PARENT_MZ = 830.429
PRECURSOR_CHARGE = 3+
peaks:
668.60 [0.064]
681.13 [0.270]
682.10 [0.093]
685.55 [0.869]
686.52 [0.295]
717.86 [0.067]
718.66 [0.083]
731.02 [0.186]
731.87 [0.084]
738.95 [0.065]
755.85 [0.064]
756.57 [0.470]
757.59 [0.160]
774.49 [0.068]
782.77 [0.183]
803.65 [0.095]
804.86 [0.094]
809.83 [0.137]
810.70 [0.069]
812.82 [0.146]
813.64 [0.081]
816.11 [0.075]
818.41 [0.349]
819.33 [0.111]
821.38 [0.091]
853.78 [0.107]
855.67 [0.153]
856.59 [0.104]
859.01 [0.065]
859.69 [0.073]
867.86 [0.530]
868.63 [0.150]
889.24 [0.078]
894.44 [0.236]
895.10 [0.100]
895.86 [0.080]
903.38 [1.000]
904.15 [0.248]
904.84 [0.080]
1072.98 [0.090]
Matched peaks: y6 (685.55), y7 (756.57), y8 (855.67), b14^2 (782.77), b16^2 (867.86), b17^2 (903.38), b20^2 (1072.98), y6 isotope (686.52), y7 isotope (757.59), y8 isotope (856.59)
Sequences that fit:
1. KVDLYDNGM(+15.99)VAIVEAVAPELGNR | 0.90
Modifications: oxidation on M9 | Elemental formula: C108H177N29O36S | Intensity explained: 52% | Cleavages seen: 5 of 22 | Measured neutral mass: 2488.265 Da | Order not fixed by the main ion series: K1-E14, P18-L20, G21-R23

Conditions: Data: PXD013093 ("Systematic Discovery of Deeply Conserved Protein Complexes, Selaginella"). The biological source of the sample is Selaginella moellendorffii. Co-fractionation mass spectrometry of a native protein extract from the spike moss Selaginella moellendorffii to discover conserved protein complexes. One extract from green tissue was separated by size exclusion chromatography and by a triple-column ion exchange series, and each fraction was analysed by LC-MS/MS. Recorded for this sample: run type: fraction series; material: green tissue; extract: native protein extract, size exclusion chromatography; fraction: SEC fraction 04. The enzyme used for digestion was trypsin. Measured on Orbitrap Fusion Lumos. Fragment masses are of low resolution, good to about 0.5 m/z.